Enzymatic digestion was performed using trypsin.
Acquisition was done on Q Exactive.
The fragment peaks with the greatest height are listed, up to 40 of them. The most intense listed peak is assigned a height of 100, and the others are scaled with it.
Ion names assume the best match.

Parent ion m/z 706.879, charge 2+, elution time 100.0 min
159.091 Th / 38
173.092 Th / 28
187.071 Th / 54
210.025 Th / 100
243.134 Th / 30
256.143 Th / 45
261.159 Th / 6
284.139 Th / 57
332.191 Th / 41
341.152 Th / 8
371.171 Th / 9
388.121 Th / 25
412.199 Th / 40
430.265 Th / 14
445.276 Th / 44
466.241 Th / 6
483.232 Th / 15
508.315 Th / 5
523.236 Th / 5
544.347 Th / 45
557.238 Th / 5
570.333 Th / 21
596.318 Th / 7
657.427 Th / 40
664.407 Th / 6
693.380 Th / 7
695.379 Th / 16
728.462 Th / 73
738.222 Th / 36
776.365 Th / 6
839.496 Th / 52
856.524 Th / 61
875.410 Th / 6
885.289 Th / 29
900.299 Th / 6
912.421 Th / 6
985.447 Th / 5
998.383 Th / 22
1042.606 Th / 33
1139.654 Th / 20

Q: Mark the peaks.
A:
y3: 332.191
y4: 445.276
y5: 544.347
y6: 657.427
y7: 728.462
y8: 856.524
y9: 1042.606
y10: 1139.654
y10++: 570.333
b2: 187.071
b5: 557.238
y8-NH3: 839.496
int(PW-CO): 256.143
int(PW): 284.139
int(SPW): 371.171
int(PWQ): 412.199
int(PWQA): 483.232
int(PWQAL): 596.318
imm. W: 159.091

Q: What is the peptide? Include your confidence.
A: GESPWQALVLNAK (prob. 0.99)

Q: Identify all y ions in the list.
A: y3, y4, y5, y6, y7, y8, y9 and y10.

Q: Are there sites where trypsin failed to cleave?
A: There are none.